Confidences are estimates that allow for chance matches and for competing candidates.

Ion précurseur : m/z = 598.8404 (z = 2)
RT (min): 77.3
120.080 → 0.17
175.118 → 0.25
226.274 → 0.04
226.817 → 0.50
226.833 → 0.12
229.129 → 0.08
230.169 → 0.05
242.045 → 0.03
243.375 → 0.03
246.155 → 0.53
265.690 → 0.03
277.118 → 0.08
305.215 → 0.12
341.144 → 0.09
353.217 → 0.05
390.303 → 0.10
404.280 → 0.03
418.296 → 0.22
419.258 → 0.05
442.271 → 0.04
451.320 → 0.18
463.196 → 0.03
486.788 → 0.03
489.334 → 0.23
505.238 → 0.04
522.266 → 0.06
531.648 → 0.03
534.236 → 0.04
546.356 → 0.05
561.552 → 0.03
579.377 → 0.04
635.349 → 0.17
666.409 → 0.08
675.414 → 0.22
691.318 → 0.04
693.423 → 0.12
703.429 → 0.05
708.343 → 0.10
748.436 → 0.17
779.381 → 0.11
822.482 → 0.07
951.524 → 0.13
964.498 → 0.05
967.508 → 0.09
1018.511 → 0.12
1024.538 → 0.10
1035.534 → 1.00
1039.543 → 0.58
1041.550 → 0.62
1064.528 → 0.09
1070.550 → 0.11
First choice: [TMTpro]-IAWFEAR (0.99)
Modifications: a TMTpro tag on the N-terminus; Calculated monoisotopic mass: 1195.6674 Da; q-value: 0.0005; Observed mass: 1195.666 Da; Residues whose order the peaks leave open: none
Identified fragments: y1 at 175.118, y2 at 246.155, y4 at 522.266, y5 at 708.343, y6 at 779.381, b1 at 418.296, b2 at 489.334, b3 at 675.414, b4 at 822.482, b5 at 951.524, y2-NH3 at 229.129, y4-NH3 at 505.238, y5-NH3 at 691.318, a1 at 390.303, internal WFE at 463.196, internal AWFE at 534.236, Imm-F at 120.080, tag ion at 305.215

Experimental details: Digest: trypsin. Recorded on Orbitrap Fusion Lumos.